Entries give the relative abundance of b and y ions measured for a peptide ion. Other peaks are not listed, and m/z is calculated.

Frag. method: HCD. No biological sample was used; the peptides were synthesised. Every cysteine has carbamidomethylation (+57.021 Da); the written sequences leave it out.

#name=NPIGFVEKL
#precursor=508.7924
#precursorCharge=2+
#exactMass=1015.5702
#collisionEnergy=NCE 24
m/z	Abundance	Ion
692.398	999	y6
451.771	889	y8++
325.187	490	b3
488.308	270	y4
805.482	270	y7
212.103	190	b2
260.197	190	y2
757.388	190	b7
389.239	170	y3
132.102	160	y1
635.376	160	y5
403.245	140	y7++
382.208	80	b4
443.245	80	b8++
628.345	70	b6
529.277	60	b5
902.535	30	y8

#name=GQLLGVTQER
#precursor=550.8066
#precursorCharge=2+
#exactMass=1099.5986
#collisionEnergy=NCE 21
m/z	Abundance	Ion
689.358	999	y6
299.171	619	b3
802.442	529	y7
186.087	450	b2
533.268	340	y4
915.526	300	y8
412.255	290	b4
458.267	230	y8++
632.336	130	y5
568.345	110	b6
432.220	60	y3
469.277	50	b5
304.162	40	y2
669.393	30	b7
175.119	20	y1
401.725	20	y7++
797.452	20	b8

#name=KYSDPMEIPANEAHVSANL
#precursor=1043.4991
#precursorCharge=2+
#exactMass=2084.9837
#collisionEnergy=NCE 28
m/z	Abundance	Ion
494.225	999	b4
964.444	909	b8
1122.554	889	y11
792.362	749	b14++
841.896	559	b15++
977.952	300	b18++
851.360	290	b7
885.412	260	b16++
640.341	200	y6
920.930	160	b17++
1235.638	140	y12
1446.657	120	b13
1592.774	110	y15
711.378	90	y7
722.318	80	b6
292.166	70	b2
379.198	60	b3
503.282	50	y5
723.832	50	b13++
796.891	50	y15++
954.464	40	y9
1132.534	40	b10
1246.577	40	b11
1364.680	40	y13
246.145	30	y2
840.421	30	y8

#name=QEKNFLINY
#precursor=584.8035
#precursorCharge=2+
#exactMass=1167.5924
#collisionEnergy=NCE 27
m/z	Abundance	Ion
296.124	999	y2
760.399	390	b6
873.483	390	b7
182.081	300	y1
380.703	130	b6++
409.208	100	y3
647.315	100	b5
911.499	90	y7
494.267	70	b8++
987.526	60	b8
258.108	40	b2
437.245	40	b7++
386.203	30	b3
500.246	30	b4
324.161	20	b5++
1040.541	20	y8

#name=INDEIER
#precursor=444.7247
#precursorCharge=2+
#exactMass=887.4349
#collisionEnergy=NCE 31
m/z	Abundance	Ion
775.358	999	y6
661.315	709	y5
546.288	310	y4
417.246	250	y3
175.119	220	y1
304.162	140	y2
228.134	100	b2
343.161	30	b3
472.204	20	b4

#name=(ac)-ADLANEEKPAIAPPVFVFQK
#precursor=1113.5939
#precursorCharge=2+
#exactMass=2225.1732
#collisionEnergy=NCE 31
m/z	Abundance	Ion
961.551	999	y8
1313.762	739	y12
413.203	519	b4
342.166	500	b3
656.289	430	b6
1265.637	390	b12
422.240	340	y3
1032.588	290	y9
229.082	180	b2
521.308	170	y4
668.377	170	y5
999.557	140	y18++
147.113	120	y1
721.432	120	y13++
864.498	110	y7
853.443	100	b16++
1081.516	100	b10
1441.857	90	y13
275.171	80	y2
1570.899	70	y14
527.246	60	b5

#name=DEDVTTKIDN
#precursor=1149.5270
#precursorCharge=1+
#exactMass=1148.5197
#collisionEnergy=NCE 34
m/z	Abundance	Ion
360.104	999	b3
489.267	400	y4
902.447	380	b8
459.172	350	b4
560.220	320	b5
245.077	210	b2
590.314	210	y5
1017.474	210	b9
691.362	150	y6
661.268	80	b6
361.172	50	y3
789.362	50	b7
790.430	50	y7
133.061	30	y1
248.088	30	y2

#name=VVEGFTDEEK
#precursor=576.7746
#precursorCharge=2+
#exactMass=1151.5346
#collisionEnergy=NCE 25
m/z	Abundance	Ion
954.405	999	y8
199.144	490	b2
825.362	320	y7
621.273	80	y5
1053.474	80	y9
328.187	70	b3
527.240	70	y9++
768.341	60	y6
477.706	50	y8++
520.225	40	y4
147.113	20	y1
276.155	20	y2
385.208	20	b4
405.198	20	y3
384.674	10	y6++

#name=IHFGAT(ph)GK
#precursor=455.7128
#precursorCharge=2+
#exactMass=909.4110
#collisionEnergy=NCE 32
m/z	Abundance	Ion
251.150	999	b2
147.113	310	y1
398.219	230	b3
660.275	190	y6
204.134	120	y2
399.171	100	y7++
513.207	60	y5
526.277	40	b5

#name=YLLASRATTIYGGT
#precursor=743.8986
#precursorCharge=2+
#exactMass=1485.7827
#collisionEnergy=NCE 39
m/z	Abundance	Ion
277.155	999	b2
977.541	838	b9
120.066	500	y1
1210.643	403	y12
1090.625	338	b10
177.087	322	y2
1097.559	306	y11
704.409	226	b6
390.239	177	b3
1026.521	161	y10
397.172	129	y4
876.494	97	b8
775.446	64	b7
1310.710	64	b12
234.108	48	y3
461.276	48	b4
1253.689	48	b11
1323.727	48	y13
684.370	32	b13++
939.489	32	y9

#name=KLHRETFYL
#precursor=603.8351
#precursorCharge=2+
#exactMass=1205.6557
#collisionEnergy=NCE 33
m/z	Abundance	Ion
965.484	999	y7
912.505	609	b7
538.288	599	b8++
456.756	549	b7++
1078.568	539	y8
295.165	460	y2
828.425	240	y6
483.246	230	y7++
132.102	190	y1
765.437	160	b6
1075.568	150	b8
383.222	130	b6++
242.186	100	b2
664.389	80	b5
535.346	60	b4
672.324	50	y5
379.245	40	b3
442.234	30	y3
539.788	30	y8++
332.698	20	b5++